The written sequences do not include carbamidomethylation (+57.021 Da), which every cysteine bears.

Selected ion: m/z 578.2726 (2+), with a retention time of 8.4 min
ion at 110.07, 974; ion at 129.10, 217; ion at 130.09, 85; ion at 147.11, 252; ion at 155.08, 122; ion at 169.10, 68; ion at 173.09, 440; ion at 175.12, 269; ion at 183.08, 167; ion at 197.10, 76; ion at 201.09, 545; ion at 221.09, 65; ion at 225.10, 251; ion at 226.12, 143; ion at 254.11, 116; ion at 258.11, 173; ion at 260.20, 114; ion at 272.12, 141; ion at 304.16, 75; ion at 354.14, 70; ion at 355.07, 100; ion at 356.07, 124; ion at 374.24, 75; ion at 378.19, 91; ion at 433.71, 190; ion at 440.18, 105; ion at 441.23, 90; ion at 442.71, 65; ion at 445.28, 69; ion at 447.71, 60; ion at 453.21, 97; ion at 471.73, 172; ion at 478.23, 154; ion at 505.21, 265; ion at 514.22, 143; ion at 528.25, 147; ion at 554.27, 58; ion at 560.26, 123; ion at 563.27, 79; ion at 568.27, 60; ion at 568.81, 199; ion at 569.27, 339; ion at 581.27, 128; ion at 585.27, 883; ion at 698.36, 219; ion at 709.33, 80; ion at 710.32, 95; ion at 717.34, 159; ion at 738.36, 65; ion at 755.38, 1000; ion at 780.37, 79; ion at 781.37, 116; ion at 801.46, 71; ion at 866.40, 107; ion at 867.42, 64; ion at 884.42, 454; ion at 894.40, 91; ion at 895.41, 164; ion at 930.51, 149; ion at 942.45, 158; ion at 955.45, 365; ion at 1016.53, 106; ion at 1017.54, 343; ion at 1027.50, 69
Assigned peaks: 175.12 [y1]; 304.16 [y2]; 528.25 [y4]; 585.27 [y5]; 698.36 [y6]; 755.38 [y7]; 378.19 [y7++]; 884.42 [y8]; 442.71 [y8++]; 955.45 [y9]; 478.23 [y9++]; 201.09 [b2]; 272.12 [b3]; 738.36 [y7-NH3]; 433.71 [y8-H2O++]; 183.08 [b2-H2O]; 254.11 [b3-H2O]; 440.18 [b5-H2O]; 173.09 [a2]; 569.27 [parent-H2O++]; 197.10 [int SH-CO]; 225.10 [int SH]; 258.11 [int AEG]; 354.14 [int SHE]; 110.07 [H immonium]
Candidates, best first:
#1 EAAEGLGSHER | 0.99
PTMs: none
Molecular formula: C46H74N16O19
Calculated monoisotopic mass: 1154.5316 Da
Protein: Calpain-2 catalytic subunit (CAPN2, Q27971)
Residues: 13-23
Organism: Bos taurus
Observed mass: 1154.531 Da
Stretches of unproven order: E1-A2, S8-H9

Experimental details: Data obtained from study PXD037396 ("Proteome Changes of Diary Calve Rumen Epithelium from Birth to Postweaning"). Species of origin: Bos taurus. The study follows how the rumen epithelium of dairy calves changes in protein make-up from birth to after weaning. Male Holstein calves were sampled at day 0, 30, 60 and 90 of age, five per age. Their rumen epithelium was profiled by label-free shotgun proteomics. Sample conditions: strain: Holstein; material: rumen epithelium. Cleaved with trypsin. The instrument in this experiment was Q Exactive HF; ions were fragmented by HCD.